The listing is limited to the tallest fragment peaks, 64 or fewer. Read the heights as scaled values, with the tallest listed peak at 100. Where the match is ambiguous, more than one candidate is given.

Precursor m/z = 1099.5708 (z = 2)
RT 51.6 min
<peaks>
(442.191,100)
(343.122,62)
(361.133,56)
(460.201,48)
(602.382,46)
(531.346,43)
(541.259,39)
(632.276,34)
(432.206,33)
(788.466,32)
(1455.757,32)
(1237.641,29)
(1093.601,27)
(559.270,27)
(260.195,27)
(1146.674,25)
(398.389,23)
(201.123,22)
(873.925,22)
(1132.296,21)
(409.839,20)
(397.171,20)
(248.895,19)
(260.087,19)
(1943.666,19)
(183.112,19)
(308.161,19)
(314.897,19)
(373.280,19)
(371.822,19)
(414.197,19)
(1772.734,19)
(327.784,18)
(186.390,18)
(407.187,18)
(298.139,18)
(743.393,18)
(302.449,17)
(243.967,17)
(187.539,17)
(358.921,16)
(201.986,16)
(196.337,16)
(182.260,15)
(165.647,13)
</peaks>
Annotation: y2 (260.195), y3 (373.280), y5 (531.346), y6 (602.382), y7 (788.466), y10 (1093.601), y12 (1237.641), y14 (1455.757), b3 (260.087), b4 (361.133), b5 (460.201), b6 (559.270), b8 (743.393), b4-18 (343.122), b5-18 (442.191), b6-18 (541.259), a5 (432.206), int. TV-18 (183.112), int. TV (201.123)
Plausible peptides:
#1 SGDTVVLAAFGSGFTWASAIIK [high]
Share of listed intensity explained: 58%
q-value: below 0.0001
Observed mass: 2197.127 Da

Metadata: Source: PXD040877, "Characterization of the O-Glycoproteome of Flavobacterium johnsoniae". The sample material stems from Flavobacterium johnsoniae UW101. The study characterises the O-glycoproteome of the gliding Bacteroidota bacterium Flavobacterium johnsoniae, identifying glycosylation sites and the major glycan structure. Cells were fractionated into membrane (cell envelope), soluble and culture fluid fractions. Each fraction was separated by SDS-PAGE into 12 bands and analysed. The sample: strain: UW101; material: soluble fraction; extract: SDS-PAGE gel bands, trypsin digest. Digestion of the proteins employed trypsin. Instrument used: Orbitrap Fusion Lumos.